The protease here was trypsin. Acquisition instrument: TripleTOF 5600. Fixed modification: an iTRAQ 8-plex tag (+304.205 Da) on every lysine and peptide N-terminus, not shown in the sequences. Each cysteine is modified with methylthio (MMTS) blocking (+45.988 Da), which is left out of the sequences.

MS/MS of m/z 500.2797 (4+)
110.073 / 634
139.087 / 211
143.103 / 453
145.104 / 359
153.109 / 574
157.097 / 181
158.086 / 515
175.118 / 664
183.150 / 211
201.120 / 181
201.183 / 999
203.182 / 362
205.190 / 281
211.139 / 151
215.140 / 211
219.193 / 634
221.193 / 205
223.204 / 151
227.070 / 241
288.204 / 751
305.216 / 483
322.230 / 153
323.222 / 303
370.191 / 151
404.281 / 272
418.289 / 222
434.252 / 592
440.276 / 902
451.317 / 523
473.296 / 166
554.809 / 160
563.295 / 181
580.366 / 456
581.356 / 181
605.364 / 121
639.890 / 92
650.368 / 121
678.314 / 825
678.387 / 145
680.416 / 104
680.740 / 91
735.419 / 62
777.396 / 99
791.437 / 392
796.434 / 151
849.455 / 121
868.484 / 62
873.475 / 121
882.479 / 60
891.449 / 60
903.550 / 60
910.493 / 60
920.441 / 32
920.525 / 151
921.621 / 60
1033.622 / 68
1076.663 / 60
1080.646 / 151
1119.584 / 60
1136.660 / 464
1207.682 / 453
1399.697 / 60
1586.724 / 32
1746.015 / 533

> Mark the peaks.
175.118: y1; 288.204: y2; 796.434: y6; 1136.660: y9; 1207.682: y10; 434.252: b1; 563.295: b2; 678.314: b3; 791.437: b11 2+; 110.073: immonium H

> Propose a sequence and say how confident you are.
EEDLAALRHEIELR
ID confidence: 99%

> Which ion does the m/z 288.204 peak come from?
m/z 288.204 is y2: the last 2 residues (LR), charge 1+.

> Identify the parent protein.
Dynamin-like GTPase OPA1, mitochondrial (OPA1, O60313), residues 353 to 366.

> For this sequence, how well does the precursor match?
Expected m/z 500.2785; deviation +2.4 ppm.

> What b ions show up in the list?
b1, b2, b3 and b11.